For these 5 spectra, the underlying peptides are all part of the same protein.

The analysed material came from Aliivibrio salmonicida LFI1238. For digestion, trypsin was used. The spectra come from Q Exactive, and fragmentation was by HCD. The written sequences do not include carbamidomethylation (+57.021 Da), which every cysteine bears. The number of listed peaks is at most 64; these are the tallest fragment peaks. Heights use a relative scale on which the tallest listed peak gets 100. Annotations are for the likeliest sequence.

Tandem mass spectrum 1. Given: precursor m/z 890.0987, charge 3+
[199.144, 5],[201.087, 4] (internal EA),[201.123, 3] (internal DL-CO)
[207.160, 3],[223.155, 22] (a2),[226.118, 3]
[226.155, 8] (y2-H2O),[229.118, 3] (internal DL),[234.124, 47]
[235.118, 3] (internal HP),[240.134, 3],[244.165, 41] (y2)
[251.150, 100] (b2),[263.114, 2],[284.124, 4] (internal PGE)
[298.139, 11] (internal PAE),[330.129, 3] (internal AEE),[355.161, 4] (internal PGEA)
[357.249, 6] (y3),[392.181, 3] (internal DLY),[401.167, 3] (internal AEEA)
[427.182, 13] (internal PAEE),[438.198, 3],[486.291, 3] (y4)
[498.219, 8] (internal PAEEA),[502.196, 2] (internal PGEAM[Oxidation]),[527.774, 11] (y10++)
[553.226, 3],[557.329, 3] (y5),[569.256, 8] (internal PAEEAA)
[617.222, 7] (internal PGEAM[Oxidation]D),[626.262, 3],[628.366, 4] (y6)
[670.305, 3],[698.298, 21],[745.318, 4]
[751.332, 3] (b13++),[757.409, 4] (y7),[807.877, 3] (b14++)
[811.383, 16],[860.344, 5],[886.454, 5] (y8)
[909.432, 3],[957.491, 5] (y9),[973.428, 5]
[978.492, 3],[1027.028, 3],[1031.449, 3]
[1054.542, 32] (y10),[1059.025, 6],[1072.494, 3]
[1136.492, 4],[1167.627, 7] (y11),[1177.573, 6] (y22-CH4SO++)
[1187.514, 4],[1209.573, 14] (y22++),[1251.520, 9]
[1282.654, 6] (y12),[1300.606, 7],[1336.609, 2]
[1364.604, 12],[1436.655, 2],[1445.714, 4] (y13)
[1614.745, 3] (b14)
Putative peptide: IHPGEAM[Oxidation]DKDLYDLPAEEAAEIPK
Certainty: 99%

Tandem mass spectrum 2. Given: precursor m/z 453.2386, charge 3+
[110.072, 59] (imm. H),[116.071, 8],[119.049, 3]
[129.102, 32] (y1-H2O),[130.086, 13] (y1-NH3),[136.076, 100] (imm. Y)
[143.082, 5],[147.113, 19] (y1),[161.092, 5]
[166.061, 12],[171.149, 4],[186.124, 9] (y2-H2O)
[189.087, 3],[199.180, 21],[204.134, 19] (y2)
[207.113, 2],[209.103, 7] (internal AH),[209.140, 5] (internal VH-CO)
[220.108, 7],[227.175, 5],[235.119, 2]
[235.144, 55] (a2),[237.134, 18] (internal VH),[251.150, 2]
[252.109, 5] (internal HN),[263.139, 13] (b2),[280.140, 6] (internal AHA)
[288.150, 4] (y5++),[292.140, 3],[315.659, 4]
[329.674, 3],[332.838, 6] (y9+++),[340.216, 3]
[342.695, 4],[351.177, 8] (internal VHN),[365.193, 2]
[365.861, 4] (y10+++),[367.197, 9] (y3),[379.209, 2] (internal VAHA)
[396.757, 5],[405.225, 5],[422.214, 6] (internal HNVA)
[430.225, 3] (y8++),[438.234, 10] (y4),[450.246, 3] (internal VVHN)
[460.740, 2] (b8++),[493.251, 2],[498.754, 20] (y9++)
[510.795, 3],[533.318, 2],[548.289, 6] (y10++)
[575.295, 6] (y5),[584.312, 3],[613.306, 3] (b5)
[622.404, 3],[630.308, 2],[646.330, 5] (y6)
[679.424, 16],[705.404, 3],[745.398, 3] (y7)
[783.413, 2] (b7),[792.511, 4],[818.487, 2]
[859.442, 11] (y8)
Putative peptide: YVVHNVAHAYGK
Certainty: 99%

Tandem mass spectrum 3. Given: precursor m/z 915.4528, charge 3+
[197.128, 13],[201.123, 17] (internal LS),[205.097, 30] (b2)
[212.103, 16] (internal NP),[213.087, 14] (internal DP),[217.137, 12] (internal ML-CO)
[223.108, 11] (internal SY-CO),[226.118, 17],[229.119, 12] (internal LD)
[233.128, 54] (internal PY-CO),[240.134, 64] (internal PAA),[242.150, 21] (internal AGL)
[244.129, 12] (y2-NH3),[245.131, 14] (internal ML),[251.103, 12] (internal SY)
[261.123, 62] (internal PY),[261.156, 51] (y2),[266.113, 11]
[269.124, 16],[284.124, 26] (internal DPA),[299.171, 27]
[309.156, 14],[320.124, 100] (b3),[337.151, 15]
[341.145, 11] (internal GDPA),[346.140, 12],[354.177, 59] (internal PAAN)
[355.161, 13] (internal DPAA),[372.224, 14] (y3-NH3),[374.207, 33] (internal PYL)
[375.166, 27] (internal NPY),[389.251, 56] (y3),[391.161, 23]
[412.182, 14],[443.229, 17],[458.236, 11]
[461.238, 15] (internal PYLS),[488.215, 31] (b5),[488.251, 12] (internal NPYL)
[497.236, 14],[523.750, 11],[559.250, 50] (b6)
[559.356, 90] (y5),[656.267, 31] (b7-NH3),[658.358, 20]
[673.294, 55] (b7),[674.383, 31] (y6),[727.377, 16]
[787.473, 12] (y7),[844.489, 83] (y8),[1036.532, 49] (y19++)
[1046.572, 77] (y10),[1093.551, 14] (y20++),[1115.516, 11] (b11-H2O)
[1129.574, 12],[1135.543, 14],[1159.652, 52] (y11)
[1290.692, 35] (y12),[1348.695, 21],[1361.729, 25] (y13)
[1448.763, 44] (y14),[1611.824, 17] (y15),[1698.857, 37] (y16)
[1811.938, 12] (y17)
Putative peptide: FGDPAANPYLSYSAMLMAGLDGIKNK
Certainty: 99%

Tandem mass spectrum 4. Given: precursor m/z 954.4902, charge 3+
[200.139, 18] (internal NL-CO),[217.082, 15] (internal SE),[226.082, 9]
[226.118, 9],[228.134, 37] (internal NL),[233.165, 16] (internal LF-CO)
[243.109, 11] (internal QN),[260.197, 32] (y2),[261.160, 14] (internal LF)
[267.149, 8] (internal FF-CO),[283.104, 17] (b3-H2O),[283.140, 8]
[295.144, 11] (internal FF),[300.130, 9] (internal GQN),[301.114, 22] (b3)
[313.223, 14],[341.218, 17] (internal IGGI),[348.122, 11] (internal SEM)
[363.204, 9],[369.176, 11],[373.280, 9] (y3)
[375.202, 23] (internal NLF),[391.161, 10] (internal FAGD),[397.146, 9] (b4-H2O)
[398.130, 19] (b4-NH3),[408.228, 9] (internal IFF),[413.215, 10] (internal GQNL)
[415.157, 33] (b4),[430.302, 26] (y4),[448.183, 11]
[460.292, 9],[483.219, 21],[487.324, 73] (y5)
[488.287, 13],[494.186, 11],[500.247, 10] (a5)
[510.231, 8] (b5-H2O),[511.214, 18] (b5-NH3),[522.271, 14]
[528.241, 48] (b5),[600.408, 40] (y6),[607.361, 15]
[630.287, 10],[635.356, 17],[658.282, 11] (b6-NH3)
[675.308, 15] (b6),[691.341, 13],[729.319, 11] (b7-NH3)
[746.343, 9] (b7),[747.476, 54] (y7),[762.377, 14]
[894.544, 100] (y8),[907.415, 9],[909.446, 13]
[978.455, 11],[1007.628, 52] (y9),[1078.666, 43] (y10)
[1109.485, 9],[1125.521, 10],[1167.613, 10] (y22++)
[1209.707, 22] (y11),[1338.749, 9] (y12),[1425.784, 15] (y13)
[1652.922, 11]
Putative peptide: DGQNLFAGDKYGGLSEMAIFFIGGIIK
Certainty: 99%

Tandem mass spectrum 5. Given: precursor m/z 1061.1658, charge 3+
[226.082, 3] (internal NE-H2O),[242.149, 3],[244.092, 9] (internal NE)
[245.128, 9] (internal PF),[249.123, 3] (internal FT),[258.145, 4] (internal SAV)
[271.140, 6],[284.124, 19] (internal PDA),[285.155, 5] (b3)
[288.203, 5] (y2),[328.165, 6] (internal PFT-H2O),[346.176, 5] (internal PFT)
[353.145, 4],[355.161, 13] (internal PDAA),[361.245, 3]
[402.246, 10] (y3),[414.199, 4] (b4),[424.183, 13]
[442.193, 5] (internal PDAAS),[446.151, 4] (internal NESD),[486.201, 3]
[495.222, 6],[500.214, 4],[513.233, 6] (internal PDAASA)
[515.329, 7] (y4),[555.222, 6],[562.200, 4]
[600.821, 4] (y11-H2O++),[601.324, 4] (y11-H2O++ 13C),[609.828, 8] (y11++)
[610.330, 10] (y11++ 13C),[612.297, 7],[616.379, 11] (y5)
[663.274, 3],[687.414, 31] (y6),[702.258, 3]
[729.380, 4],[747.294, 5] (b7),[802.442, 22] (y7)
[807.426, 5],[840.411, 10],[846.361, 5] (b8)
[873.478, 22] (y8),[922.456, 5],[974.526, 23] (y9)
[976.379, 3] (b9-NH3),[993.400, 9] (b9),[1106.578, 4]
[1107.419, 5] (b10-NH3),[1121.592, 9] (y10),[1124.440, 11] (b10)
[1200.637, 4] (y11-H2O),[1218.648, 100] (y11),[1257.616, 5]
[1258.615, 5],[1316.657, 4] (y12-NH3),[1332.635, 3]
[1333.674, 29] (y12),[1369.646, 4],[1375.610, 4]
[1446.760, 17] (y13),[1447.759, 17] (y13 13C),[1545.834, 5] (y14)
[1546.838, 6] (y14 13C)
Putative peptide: GINESDMVM[Oxidation]MPDAASAVLDPFTADATLNIR
Certainty: 98%

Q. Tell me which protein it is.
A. Glutamine synthetase (glnA, B6EGQ9).

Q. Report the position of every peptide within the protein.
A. GINESDMVMMPDAASAVLDPFTADATLNIR (60-89), YVVHNVAHAYGK (241-252), DGQNLFAGDKYGGLSEMAIFFIGGIIK (278-304), FGDPAANPYLSYSAMLMAGLDGIKNK (361-386), IHPGEAMDKDLYDLPAEEAAEIPK (387-410).

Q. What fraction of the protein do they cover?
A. 119/469 residues (25%).